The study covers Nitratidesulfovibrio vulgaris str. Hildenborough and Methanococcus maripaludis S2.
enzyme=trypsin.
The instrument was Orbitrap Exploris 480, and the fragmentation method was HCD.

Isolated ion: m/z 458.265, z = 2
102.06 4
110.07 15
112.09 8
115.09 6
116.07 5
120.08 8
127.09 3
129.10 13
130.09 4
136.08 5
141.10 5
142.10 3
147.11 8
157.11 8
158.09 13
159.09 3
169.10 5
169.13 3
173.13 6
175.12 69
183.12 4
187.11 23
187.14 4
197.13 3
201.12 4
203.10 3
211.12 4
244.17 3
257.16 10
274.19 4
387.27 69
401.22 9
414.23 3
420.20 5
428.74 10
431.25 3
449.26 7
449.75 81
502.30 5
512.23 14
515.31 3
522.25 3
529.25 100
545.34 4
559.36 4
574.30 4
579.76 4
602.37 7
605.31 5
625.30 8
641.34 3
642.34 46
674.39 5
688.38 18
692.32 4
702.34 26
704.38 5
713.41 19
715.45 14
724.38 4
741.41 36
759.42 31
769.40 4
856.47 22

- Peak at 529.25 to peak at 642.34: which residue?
  Observed 113.09, residue mass 113.08, matched to leucine or isoleucine (L/I).

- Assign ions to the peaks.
  y1 +R 175.12; y2 +V 274.19; y3 +I 387.27; y4 +D 502.30; y5 +W 688.38; y6 +A 759.42; b3 +RAW 414.23; b4 +D 529.25; b5 +I 642.34; b6 +V 741.41; y1-H2O 157.11; y1-NH3 158.09; y2-NH3 257.16; b2-NH3 211.12; b4-NH3 512.23; b6-NH3 724.38; a6 713.41; parent-H2O²⁺ 449.26; parent-NH3²⁺ 449.75; Imm-R-NH3 112.09; Imm-W 159.09

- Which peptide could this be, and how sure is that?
  RAWDIVR
Conf.: almost certain, 99%

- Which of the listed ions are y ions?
  y1, y2, y3, y4, y5 and y6.

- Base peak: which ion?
  At m/z 529.25: b4, corresponding to the first 4 residues (RAWD), charge 1+.